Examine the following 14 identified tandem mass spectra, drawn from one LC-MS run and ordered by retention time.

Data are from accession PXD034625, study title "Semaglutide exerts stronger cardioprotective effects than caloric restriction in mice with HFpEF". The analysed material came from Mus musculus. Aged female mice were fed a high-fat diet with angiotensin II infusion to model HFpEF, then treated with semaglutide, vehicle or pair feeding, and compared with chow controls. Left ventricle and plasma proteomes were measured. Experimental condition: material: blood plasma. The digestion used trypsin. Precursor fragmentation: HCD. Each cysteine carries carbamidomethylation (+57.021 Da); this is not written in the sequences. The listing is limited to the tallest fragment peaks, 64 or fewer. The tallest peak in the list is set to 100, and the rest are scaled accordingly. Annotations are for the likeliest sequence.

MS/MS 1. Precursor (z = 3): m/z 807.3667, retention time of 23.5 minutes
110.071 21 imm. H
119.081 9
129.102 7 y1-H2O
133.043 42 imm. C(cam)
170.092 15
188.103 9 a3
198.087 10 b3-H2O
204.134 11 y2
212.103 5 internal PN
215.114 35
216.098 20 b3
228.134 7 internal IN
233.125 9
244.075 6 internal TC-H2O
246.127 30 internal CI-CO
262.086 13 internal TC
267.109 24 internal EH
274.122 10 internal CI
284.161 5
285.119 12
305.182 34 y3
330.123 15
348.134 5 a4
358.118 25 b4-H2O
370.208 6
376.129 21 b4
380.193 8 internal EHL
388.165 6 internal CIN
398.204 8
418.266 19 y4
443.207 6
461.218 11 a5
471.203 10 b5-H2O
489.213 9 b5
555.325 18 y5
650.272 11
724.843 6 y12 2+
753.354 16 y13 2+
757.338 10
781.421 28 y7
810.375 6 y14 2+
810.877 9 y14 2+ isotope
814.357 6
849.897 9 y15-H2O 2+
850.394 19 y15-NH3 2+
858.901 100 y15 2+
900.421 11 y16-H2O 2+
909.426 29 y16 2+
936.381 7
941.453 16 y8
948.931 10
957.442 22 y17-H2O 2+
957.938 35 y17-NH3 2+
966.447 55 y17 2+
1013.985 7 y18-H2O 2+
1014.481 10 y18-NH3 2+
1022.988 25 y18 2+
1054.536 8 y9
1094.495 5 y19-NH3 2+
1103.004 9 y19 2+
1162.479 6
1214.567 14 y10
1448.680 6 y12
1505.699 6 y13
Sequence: GGTCINTPNGPHCLCPEHLTGK - near certain, 99%
Residues whose order the peaks leave open: G1-T3, P11-H12, P16-E17, G21-K22

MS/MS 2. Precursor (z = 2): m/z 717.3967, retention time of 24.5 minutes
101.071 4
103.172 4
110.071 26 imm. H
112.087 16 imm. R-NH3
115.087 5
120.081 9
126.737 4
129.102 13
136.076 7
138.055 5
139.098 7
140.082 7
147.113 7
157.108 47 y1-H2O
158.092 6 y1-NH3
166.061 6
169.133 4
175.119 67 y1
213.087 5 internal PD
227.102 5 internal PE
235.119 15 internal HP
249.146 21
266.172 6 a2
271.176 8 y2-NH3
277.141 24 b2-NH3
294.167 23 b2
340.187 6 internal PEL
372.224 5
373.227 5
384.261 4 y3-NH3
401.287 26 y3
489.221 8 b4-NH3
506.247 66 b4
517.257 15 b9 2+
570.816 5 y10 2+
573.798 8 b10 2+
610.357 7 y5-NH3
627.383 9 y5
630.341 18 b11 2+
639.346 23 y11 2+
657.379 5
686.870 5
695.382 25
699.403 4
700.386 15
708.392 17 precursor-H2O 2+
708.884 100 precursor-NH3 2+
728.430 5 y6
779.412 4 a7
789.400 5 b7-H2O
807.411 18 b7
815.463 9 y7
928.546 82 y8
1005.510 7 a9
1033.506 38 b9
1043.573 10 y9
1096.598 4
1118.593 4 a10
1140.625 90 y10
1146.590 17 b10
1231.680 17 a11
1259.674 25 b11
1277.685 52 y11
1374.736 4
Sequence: RHPDLSTPELLR - near certain, 99%
Residues whose order the peaks leave open: P8-E9

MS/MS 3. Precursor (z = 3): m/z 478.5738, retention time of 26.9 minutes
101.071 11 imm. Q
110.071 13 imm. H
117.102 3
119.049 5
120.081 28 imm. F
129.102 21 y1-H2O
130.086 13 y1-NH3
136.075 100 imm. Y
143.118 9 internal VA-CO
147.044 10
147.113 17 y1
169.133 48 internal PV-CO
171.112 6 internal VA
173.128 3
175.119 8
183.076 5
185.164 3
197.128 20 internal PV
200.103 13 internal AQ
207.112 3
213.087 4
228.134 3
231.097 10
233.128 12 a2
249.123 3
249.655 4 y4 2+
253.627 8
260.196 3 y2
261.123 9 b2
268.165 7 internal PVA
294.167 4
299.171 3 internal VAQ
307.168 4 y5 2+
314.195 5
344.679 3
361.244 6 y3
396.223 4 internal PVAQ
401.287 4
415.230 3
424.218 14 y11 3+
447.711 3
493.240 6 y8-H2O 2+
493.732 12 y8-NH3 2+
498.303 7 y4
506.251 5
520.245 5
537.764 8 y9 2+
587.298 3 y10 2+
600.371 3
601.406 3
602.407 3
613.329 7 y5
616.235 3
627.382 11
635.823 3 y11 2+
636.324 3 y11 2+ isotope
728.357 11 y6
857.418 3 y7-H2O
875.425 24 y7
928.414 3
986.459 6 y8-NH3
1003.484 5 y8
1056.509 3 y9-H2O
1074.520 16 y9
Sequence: YPVAQFDDHTLK - near certain, 99%
Residues whose order the peaks leave open: none

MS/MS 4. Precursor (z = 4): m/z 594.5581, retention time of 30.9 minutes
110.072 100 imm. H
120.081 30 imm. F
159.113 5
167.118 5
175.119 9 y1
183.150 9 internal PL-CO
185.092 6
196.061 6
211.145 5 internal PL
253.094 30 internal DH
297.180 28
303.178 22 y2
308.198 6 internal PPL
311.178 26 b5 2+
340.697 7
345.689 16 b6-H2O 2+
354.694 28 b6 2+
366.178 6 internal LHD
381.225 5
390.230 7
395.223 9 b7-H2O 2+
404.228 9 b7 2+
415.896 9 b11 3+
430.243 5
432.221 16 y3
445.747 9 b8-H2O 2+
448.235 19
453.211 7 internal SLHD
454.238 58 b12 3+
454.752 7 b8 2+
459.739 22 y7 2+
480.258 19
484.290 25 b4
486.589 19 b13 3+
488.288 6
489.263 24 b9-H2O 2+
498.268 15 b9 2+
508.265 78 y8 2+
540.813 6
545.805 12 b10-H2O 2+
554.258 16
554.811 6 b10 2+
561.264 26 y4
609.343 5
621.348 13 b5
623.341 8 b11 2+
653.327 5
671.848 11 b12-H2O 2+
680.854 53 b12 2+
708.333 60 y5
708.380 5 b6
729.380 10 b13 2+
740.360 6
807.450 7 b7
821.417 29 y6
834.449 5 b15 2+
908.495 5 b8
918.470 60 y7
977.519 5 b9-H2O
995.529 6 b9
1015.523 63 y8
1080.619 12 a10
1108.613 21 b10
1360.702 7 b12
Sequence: LRVDHSVTSLHDPPLFEEQR - near certain, 99%
Residues whose order the peaks leave open: L1-D4

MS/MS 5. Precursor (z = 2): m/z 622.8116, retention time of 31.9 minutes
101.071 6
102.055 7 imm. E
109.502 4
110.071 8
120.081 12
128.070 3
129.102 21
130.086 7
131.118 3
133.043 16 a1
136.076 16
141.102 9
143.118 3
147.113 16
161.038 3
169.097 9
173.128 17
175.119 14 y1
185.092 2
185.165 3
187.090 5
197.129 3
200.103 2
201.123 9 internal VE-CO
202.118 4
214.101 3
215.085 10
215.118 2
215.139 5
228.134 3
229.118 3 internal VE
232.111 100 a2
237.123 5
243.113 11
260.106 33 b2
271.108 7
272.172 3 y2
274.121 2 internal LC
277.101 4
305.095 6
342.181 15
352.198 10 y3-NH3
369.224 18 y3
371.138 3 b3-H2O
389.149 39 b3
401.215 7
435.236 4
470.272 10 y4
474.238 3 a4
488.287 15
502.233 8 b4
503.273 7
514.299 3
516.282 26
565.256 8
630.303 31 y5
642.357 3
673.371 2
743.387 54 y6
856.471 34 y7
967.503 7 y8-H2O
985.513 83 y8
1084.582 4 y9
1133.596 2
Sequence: CVEILCTPPR - near certain, 99%
Residues whose order the peaks leave open: none

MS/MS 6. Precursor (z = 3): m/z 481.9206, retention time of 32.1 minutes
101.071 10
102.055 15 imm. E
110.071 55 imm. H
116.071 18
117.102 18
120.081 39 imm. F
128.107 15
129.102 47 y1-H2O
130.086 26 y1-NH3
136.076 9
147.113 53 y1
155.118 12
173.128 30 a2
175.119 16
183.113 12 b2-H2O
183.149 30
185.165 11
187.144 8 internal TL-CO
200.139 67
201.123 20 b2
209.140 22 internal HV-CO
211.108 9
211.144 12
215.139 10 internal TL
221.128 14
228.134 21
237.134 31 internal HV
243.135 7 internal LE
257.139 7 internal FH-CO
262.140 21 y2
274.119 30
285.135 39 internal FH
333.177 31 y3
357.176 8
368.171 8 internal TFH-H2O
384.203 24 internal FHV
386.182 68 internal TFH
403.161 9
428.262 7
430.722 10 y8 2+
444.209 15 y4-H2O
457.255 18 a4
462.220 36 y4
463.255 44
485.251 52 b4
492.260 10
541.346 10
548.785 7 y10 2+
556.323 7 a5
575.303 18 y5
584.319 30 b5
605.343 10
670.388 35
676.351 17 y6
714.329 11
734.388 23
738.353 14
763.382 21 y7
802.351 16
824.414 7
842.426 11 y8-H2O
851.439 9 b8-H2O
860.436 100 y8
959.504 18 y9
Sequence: VTFHVPSTLEADK - near certain, 99%
Residues whose order the peaks leave open: V1-T2

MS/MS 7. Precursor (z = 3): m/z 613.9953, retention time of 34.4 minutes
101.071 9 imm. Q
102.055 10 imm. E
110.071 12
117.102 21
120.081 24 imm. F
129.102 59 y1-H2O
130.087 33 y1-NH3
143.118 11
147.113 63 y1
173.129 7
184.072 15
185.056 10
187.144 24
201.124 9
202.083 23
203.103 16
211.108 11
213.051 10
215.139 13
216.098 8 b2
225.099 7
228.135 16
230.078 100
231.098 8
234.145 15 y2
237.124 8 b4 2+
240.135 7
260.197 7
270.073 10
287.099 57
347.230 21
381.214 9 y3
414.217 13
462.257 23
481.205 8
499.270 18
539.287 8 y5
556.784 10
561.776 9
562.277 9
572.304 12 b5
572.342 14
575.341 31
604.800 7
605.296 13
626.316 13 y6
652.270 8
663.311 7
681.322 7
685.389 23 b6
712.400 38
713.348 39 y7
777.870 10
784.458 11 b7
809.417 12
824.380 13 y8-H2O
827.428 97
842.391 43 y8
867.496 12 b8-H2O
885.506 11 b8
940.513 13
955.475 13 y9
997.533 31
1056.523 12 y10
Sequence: SQKEVLVTIESSGTFSK - near certain, 99%
Residues whose order the peaks leave open: S1-Q2, K3-E4, G13-T14

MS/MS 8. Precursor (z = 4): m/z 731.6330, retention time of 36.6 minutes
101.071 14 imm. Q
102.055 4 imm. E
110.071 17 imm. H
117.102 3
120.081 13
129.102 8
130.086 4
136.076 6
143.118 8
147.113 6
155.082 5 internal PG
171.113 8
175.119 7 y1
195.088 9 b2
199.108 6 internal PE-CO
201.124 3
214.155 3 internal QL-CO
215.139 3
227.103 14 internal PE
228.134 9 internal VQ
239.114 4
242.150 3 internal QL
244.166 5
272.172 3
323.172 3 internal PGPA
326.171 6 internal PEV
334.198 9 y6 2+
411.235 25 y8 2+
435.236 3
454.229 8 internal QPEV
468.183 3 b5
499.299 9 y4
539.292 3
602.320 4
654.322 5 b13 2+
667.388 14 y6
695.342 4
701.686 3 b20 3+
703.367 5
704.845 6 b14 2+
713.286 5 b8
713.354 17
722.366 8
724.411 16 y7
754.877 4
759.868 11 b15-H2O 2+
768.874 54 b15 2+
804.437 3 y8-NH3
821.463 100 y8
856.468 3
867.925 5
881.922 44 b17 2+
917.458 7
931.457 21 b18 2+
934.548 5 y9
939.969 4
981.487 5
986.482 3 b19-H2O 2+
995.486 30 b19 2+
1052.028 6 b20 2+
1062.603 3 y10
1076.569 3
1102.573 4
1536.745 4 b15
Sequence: HGSGESSAPLRVETQPEVQLPGPAPNIR - near certain, 99%
Residues whose order the peaks leave open: H1-G2, S3-E5, S6-A8, P9-E13, P16-E17, P23-A24, P25-I27

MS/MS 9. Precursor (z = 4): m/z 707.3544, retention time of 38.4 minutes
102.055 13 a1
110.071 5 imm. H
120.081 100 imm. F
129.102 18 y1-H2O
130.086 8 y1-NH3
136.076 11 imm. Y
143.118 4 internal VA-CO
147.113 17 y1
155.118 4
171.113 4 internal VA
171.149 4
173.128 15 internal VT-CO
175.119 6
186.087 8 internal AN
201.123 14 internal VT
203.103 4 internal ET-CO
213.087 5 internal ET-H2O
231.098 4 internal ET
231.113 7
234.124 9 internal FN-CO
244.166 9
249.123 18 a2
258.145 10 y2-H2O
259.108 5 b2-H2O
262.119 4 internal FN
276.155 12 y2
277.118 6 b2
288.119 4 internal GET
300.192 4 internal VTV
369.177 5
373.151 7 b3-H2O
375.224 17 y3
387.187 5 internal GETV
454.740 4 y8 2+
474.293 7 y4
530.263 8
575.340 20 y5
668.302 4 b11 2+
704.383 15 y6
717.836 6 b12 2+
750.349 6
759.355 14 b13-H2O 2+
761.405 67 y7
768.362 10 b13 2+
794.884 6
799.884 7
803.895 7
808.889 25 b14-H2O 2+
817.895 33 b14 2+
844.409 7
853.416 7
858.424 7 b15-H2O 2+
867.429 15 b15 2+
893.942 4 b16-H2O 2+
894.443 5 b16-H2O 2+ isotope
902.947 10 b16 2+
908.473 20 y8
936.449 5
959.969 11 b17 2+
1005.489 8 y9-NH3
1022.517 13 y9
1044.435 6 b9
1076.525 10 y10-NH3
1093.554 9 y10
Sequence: EFNSDKEGHKYVTVVANFGETVVEK - near certain, 99%
Residues whose order the peaks leave open: E1-F2, N3-H9, K10-Y11

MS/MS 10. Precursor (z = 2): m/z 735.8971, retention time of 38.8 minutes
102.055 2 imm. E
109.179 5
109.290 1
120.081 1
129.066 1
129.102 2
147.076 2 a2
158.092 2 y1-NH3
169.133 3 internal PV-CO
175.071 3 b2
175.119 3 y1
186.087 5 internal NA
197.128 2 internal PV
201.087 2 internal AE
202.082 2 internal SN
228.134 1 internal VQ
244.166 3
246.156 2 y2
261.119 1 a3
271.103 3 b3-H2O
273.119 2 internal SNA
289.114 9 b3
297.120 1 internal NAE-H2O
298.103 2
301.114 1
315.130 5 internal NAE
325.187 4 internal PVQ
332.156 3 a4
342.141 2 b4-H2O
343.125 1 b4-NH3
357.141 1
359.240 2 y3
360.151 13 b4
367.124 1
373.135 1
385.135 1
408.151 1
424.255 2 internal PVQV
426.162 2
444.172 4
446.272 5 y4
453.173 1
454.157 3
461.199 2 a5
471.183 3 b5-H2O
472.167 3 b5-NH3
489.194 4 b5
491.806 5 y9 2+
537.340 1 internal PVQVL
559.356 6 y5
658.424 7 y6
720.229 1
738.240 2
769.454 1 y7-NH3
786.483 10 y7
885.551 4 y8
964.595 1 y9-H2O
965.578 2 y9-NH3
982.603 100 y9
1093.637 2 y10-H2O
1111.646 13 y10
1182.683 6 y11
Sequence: SSNAEPVQVLSIAR - near certain, 99%
Residues whose order the peaks leave open: none

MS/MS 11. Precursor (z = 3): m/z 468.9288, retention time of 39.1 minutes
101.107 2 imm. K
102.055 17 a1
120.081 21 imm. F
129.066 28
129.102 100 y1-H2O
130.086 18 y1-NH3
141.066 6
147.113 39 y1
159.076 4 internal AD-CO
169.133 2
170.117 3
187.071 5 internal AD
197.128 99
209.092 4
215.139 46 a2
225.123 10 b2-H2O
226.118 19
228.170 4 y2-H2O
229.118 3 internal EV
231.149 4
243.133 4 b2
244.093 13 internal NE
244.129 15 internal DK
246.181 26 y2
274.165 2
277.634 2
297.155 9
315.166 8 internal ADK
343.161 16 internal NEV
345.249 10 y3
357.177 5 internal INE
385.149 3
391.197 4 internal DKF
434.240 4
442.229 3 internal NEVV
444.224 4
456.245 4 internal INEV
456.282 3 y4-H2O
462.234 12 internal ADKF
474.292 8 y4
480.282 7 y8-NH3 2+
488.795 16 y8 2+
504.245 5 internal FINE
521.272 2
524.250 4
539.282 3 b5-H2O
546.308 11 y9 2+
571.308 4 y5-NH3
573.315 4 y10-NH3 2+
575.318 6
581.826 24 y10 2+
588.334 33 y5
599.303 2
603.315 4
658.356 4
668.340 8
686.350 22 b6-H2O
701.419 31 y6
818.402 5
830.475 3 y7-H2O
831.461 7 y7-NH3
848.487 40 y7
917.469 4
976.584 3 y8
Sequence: EIADKFINEVVK - near certain, 99%
Residues whose order the peaks leave open: E1-I2

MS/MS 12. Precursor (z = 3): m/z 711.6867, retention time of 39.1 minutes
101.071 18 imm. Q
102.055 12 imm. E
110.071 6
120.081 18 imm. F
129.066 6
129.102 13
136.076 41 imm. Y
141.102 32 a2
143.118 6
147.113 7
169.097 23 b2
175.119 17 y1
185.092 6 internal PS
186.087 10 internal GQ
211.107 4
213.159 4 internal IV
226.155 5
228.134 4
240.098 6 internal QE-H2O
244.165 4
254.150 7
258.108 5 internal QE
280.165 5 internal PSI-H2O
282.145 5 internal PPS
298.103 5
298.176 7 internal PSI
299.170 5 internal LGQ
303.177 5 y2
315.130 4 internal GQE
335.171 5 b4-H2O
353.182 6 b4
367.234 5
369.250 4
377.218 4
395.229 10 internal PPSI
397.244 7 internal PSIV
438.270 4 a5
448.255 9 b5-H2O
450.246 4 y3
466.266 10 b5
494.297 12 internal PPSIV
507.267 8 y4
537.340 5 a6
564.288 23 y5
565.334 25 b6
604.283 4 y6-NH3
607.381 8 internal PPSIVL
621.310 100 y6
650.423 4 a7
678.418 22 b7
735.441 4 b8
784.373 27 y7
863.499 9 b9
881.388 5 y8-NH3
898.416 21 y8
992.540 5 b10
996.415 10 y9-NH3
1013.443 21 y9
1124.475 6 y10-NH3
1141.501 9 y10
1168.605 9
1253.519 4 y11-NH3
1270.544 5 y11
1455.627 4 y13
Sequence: APPSIVLGQEQDNYGGGFQR - near certain, 99%
Residues whose order the peaks leave open: A1-P2, P3-S4

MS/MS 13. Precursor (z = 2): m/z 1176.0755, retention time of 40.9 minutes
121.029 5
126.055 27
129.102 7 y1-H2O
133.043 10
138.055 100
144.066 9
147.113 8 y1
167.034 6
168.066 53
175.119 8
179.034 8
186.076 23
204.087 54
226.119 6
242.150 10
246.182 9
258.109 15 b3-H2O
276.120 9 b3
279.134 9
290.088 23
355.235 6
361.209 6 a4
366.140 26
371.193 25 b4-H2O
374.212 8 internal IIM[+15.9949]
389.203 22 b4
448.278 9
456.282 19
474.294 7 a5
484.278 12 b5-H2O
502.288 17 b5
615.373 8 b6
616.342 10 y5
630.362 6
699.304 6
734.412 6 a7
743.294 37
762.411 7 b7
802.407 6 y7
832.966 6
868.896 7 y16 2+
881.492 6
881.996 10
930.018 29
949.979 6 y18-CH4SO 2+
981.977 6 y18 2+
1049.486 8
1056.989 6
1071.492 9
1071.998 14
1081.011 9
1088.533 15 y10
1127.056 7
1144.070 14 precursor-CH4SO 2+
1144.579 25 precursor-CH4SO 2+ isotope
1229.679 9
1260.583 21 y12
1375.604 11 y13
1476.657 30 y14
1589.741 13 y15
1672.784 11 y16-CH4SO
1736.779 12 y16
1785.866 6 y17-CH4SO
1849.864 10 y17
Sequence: STSIIIM[+15.9949]LTDGDANTGESRPEK - near certain, 99%
Residues whose order the peaks leave open: S1-S3, G11-D12, A13-T15, G16-E17, S18-E21

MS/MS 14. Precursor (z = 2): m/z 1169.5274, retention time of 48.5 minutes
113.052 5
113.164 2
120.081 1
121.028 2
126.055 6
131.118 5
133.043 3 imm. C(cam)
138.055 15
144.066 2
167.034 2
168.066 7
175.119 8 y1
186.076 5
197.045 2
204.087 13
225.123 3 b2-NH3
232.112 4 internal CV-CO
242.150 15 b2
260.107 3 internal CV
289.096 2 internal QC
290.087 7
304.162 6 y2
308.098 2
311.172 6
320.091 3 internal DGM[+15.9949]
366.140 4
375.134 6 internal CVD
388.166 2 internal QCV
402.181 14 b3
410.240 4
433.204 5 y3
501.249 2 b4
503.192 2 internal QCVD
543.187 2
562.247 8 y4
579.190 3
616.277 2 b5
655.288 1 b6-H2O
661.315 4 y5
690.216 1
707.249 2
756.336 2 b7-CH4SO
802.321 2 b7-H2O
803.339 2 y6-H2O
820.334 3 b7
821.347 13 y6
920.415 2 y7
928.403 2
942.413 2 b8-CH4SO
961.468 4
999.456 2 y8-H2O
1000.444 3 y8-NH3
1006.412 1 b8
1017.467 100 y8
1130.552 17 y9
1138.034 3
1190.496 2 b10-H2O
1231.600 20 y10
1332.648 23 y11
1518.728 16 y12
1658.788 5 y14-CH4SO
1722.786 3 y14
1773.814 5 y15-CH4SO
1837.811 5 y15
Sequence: IQCVDGM[+15.9949]WTTLPVCVEEER - near certain, 99%
Residues whose order the peaks leave open: I1-Q2, G6-M7